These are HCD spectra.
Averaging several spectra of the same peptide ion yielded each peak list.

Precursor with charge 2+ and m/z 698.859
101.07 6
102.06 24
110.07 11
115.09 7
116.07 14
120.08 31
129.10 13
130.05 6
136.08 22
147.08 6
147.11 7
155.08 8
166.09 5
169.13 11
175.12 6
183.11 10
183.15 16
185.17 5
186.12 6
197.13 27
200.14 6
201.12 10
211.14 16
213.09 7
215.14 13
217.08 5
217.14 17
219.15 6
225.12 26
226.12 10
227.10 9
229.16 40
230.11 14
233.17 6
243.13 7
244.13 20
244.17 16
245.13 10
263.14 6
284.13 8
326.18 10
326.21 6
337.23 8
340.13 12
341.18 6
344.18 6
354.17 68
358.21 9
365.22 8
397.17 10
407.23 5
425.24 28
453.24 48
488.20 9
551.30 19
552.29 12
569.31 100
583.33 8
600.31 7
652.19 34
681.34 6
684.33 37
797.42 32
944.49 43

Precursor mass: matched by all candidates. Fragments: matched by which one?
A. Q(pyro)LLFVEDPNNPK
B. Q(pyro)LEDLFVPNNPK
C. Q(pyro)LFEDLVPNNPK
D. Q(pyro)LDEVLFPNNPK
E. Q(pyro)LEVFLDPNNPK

Pick E, Q(pyro)LEVFLDPNNPK. Count of matched b and y ions: 6 for A, 6 for B, 5 for C, 6 for D and 11 for E.

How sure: 99%
Annotated peaks: y5 at 569.31, b3 at 354.17, b4 at 453.24, y8 at 944.49, y6 at 684.33, y7 at 797.42, Imm-F at 120.08, a4 at 425.24, a2 at 197.13, b2 at 225.12, Imm-E at 102.06, y2 at 244.17, y1-H2O at 129.10, int(LE-CO) at 215.14, a3 at 326.18, y3 at 358.21, int(LE) at 243.13, int(DP) at 213.09, y1 at 147.11, b5 at 600.31, y3-NH3 at 341.18